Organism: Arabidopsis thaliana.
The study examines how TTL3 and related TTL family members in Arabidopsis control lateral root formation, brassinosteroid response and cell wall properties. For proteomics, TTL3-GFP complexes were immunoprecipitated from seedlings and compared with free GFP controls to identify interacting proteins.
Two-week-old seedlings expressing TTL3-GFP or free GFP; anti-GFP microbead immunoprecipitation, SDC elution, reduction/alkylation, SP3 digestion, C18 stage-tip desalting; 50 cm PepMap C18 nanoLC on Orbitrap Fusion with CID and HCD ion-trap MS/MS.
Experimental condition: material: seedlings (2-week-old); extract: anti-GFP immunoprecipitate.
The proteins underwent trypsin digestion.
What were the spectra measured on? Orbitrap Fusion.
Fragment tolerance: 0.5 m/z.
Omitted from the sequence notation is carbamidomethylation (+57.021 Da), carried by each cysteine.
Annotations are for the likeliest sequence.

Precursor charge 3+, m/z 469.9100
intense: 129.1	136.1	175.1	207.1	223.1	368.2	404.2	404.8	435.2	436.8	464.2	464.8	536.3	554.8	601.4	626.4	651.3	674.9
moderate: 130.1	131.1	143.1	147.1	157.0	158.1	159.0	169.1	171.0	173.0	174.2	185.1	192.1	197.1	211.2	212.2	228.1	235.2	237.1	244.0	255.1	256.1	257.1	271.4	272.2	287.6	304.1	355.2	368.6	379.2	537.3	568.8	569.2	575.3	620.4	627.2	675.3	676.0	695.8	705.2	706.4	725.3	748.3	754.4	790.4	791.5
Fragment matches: 129.1 a1+ | 136.1 immonium Y | 175.1 y1+ | 272.2 y2+ | 355.2 b3+ | 404.2 y6++ | 435.2 y3+ | 436.8 b7++ | 464.2 p-H2O+++ | 536.3 y4+ | 537.3 y4+ isotope | 568.8 b9++ | 601.4 b5+ | 626.4 y10++ | 651.3 y5+
Assignment: RVVMDRDTYPR
Estimated probability: 0.99
Other contenders: none
Mods: none
Elemental formula: C59H98N20O18S
Intensity explained: 38%
Cleavages seen: 8 of 10
Measured neutral mass: 1406.708 Da
Order not fixed by the main ion series: M4-D5